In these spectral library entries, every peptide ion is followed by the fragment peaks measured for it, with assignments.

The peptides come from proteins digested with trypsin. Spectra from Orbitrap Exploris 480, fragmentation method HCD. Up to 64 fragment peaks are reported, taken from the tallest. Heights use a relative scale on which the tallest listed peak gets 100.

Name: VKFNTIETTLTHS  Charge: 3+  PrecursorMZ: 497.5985
110.07 65 [imm(H)]
112.09 9
116.07 9
117.10 12
120.08 35 [imm(F)]
129.10 100
136.08 13
147.11 13
155.08 12
162.09 10
175.11 10
175.12 44
183.15 24
187.14 14
197.13 13
203.10 16
211.18 21
215.14 20
225.10 24 [y2-H2O]
228.13 9
228.17 11 [b2]
239.11 22
239.18 8
243.11 70 [y2]
262.12 13
326.15 13 [y3-H2O]
329.21 12
329.70 9
338.21 11
344.16 43 [y3]
363.16 19 [FNT internal]
366.22 9
368.22 8
457.24 26 [y4]
467.15 10
474.23 9
482.15 33
482.31 25
488.15 9
501.24 12
504.77 15
513.31 9
519.26 22
558.29 28 [y5]
572.32 28 [b5-H2O]
573.31 11
590.33 34 [b5]
595.36 9
595.86 9
622.85 11
623.35 21
641.32 10 [y6-H2O]
643.87 10
644.37 40
658.37 10
659.33 37 [y6]
668.89 9
678.86 9
687.38 26
733.93 11
734.43 50
752.36 13
770.37 18 [y7-H2O]
788.38 40 [y7]
Match confidence: 0.99